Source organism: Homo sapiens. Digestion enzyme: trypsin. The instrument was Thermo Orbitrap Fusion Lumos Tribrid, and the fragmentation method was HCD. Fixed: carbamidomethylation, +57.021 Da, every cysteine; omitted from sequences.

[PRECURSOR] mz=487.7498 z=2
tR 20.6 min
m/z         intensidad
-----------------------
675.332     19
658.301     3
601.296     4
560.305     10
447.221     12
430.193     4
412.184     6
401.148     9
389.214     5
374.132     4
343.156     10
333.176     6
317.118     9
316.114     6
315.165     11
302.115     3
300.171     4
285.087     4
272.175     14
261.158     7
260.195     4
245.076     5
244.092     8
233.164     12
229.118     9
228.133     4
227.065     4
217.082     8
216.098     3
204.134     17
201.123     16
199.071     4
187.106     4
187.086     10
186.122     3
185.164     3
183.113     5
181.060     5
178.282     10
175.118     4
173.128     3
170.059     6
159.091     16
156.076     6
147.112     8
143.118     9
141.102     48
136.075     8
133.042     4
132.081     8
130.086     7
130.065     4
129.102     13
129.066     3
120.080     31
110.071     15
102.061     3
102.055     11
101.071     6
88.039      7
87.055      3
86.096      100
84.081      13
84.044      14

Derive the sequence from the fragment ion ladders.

The precursor m/z of 487.7498 at charge 2+ translates to a neutral mass of 973.485 Da.

y ladder (C-terminus first), start = water + proton (19.018):
y1 147.112: +128.094 = K
y2 204.134: +57.022 = G
y3 333.176: +129.042 = E
y4 447.221: +114.045 = N
y5 560.305: +113.084 = L/I
y6 675.332: +115.027 = D
Mass difference, last y ion to MH+: 299.16 = perhaps L/I + W (order unknown)

Reading, N- to C-terminus: [gap 299.16]DLNEGK (unresolved stretches are given as masses). L is written for L/I.

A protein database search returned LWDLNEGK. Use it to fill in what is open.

299.16: LW, 299.163 by calculation
Peptide mass: 973.487 Da (calculated).

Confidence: 99%
Labelled peaks: {"147.112": "y1 +K", "204.134": "y2 +G", "333.176": "y3 +E", "447.221": "y4 +N", "560.305": "y5 +L", "675.332": "y6 +D", "300.171": "b2 +LW", "129.102": "y1-H2O", "130.086": "y1-NH3", "186.122": "y2-H2O", "187.106": "y2-NH3", "315.165": "y3-H2O", "430.193": "y4-NH3", "658.301": "y6-NH3", "272.175": "a2", "84.044": "imm(E-H2O)", "84.081": "imm(K-NH3)", "86.096": "imm(L/I)", "87.055": "imm(N)", "88.039": "imm(D)", "102.055": "imm(E)", "159.091": "imm(W)"}